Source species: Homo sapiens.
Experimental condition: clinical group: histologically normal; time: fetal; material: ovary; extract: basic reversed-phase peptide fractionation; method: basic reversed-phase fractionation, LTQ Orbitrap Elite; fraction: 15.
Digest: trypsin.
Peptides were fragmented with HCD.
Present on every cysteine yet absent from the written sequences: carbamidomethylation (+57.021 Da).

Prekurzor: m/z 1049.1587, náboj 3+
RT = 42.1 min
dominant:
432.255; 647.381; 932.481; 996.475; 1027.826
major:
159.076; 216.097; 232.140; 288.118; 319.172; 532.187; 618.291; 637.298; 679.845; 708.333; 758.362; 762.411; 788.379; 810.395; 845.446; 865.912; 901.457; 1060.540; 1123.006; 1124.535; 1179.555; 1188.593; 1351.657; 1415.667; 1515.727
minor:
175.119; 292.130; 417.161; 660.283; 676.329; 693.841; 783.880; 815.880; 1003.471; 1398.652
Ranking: {"TGEEDKKINEELESQYQQSM[+15.9949]DSKLSGR": "confident, 99%"}
Formula: C128H209N37O53S; Monoisotopic mass: 3144.4517 Da; Protein's organism: Homo sapiens; Neutral mass: 3144.454 Da
Matched peaks:
159.076 → b2
175.119 → y1
216.097 → int SQ
232.140 → y2
288.118 → b3
292.130 → int QY
319.172 → y3
417.161 → b4
432.255 → y4
532.187 → b5
618.291 → y11-17^2
637.298 → b11^2
647.381 → y6
660.283 → b6
676.329 → y12-64^2
693.841 → b12^2
708.333 → y12^2
758.362 → b13^2
762.411 → y7
783.880 → y14-64^2
788.379 → b7
815.880 → y14^2
845.446 → y8-64
865.912 → b15^2
901.457 → b8
932.481 → y9-64
996.475 → y9
1027.826 → parent-64^3
1060.540 → y10-64
1123.006 → y19^2
1124.535 → y10
1179.555 → y20^2
1188.593 → y11-64
1351.657 → y12-64
1415.667 → y12
1515.727 → b13